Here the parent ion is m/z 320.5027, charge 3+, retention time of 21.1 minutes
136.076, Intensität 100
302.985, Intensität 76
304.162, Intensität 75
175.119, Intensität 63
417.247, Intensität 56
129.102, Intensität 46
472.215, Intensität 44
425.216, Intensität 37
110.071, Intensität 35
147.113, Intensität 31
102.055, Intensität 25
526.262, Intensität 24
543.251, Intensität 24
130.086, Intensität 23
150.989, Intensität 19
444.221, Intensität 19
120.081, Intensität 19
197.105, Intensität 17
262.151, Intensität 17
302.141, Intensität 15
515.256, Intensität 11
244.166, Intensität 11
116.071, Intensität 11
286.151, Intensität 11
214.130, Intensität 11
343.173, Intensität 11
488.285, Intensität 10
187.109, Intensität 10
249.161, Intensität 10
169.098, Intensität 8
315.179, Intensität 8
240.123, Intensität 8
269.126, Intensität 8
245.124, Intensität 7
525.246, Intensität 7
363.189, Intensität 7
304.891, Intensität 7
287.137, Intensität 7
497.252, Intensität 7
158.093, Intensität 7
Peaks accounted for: y1 175.12, y2 304.16, y3 417.25, y4 488.29, b2 214.13, b3 343.17, b4 472.22, b5 543.25, y1-NH3 158.09, y2-H2O 286.15, y2-NH3 287.14, b2-NH3 197.11, b5-H2O 525.25, a3 315.18, a4 444.22, a5 515.26, E immonium 102.06
What it could be: {"GREEALER": "99%"}
Mods: none | Monoisotopic mass: 958.4832 Da | Precursor mass error: +3.2 ppm | Matched intensity: 43% | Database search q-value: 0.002 | From protein: Phosphatidylinositol-3-phosphatase SAC1 (A0A8R2R6M3) | Position in protein: 314-321 | Observed mass: 958.486 Da | Residues whose order the peaks leave open: G1-R2

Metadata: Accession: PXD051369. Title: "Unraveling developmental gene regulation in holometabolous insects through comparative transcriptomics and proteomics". Species: Bombyx mori. Sample details: material: whole animal; time: egg, freshly laid (white); stage: egg. The protein sample was treated with trypsin for digestion. Instrument: Orbitrap Exploris 480; fragmentation: HCD.